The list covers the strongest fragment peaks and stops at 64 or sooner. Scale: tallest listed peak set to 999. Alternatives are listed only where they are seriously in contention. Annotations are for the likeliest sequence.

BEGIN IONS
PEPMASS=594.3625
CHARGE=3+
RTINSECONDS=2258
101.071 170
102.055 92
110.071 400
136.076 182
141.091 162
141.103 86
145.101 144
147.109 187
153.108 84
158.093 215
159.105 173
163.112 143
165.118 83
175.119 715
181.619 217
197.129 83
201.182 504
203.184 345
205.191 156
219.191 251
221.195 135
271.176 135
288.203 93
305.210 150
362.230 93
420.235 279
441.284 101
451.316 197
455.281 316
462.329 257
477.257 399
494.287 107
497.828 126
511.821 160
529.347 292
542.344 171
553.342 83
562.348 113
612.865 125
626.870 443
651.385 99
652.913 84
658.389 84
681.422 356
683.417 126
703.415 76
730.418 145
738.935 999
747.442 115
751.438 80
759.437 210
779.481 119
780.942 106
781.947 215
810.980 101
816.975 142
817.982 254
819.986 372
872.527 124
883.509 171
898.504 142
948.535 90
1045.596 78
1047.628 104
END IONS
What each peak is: 175.119 y1; 288.203 y2; 529.347 y4; 658.389 y5; 759.437 y6; 872.527 y7; 652.913 y8^2; 477.257 b1; 455.281 b2^2; 511.821 b3^2; 562.348 b4^2; 626.870 b5^2; 683.417 b6^2; 747.442 b7^2; 158.093 y1-NH3; 271.176 y2-NH3; 553.342 b4-H2O^2; 738.935 b7-NH3^2; 101.071 Imm-Q; 102.055 Imm-E; 305.210 whole tag
Sequence: [+304.2054]-D[+57.0215]K[+304.2054]LTELQLR
Conf.: highly likely
Modifications: an iTRAQ 8-plex tag on the N-terminus, carbamidomethylation on D1 and an iTRAQ 8-plex tag on K2; Precursor mass error: -0.6 ppm; Share of listed intensity explained: 41%; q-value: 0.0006; Neutral mass: 1780.066 Da

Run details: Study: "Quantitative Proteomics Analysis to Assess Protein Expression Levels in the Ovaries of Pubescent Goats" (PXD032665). The specimen is from Capra hircus. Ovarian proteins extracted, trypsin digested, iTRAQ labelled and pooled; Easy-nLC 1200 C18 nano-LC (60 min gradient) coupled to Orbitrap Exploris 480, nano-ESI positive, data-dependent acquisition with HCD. The sample: strain: Anhui white goat; material: ovary; itraq mix: prepubertal and pubertal ovaries. Cleavage enzyme: trypsin.